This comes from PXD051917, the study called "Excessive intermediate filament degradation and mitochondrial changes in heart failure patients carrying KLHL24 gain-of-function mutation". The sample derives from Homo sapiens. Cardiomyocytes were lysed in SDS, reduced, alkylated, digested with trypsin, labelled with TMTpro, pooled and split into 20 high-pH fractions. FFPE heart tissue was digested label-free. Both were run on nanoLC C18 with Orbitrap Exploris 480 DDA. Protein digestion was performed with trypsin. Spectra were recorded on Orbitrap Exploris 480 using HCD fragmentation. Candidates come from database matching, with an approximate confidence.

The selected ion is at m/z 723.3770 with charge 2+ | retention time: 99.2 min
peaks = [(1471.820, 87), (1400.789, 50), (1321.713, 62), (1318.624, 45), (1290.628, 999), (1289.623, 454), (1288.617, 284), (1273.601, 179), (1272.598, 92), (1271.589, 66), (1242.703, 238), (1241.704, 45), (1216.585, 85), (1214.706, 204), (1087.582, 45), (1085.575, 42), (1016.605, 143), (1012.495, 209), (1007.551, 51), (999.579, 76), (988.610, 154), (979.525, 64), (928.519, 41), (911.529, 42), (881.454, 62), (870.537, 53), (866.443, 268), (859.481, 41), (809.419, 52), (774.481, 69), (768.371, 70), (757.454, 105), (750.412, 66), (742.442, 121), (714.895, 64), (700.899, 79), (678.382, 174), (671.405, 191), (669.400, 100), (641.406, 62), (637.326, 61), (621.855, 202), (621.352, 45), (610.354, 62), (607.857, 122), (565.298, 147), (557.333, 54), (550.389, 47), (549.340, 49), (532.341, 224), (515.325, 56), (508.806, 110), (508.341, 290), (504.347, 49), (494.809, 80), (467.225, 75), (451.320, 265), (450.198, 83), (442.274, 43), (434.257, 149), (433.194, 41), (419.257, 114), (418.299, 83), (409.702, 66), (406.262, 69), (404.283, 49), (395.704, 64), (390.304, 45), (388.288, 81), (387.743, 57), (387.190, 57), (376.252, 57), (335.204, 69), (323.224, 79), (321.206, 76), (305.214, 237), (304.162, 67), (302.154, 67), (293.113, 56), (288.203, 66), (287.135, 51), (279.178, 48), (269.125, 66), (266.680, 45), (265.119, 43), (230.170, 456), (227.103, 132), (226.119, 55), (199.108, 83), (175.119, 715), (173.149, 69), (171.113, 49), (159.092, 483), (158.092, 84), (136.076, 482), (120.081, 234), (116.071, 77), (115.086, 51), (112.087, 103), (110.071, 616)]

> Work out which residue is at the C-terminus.
R, arginine.

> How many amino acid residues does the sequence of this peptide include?
Residues: 9.

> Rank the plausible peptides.
(+304.21)-EMLMGIYER
Assignment confidence: 99%
Lower-ranked matches: none found

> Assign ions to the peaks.
112.087: Imm-R-NH3
136.076: Imm-Y
158.092: y1-NH3
175.119: y1
287.135: y2-NH3
302.154: internal-LMG
304.162: y2
305.214: intact tag
406.262: a1
433.194: internal-MLMG
434.257: b1
450.198: y3-NH3
467.225: y3
565.298: b2
637.326: y5
678.382: b3
768.371: y6
809.419: b4
866.443: b5
881.454: y7
979.525: b6
1012.495: y8